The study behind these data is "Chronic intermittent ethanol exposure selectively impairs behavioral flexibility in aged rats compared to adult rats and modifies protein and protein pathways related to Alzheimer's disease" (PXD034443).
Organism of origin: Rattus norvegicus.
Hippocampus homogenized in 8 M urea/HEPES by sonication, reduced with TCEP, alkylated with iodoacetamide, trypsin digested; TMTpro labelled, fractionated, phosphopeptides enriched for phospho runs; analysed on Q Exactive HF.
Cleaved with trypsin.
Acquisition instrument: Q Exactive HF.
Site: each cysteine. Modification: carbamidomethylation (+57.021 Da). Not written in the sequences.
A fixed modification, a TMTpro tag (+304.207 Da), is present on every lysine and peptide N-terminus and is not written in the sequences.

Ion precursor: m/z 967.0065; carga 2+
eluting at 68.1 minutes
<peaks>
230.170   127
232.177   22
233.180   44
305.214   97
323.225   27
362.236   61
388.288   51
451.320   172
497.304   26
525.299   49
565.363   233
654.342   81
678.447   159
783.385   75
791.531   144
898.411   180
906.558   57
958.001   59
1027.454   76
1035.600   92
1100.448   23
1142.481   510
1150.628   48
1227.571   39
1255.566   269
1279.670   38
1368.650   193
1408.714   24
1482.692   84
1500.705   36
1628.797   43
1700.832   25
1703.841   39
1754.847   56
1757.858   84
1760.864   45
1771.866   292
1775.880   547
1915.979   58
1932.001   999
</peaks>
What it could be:
* GYEEDEDIINK (firm, 99%)
Backbone bonds with an ion: 10 of 10; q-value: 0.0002; Neutral mass: 1931.998 Da
Assigned peaks:
451.320 y1
565.363 y2
678.447 y3
791.531 y4
906.558 y5
1035.600 y6
1150.628 y7
1279.670 y8
1408.714 y9
362.236 b1
525.299 b2
654.342 b3
783.385 b4
898.411 b5
1027.454 b6
1142.481 b7
1255.566 b8
1368.650 b9
1482.692 b10
497.304 a2
1227.571 a8
958.001 precursor-H2O²⁺
305.214 tag ion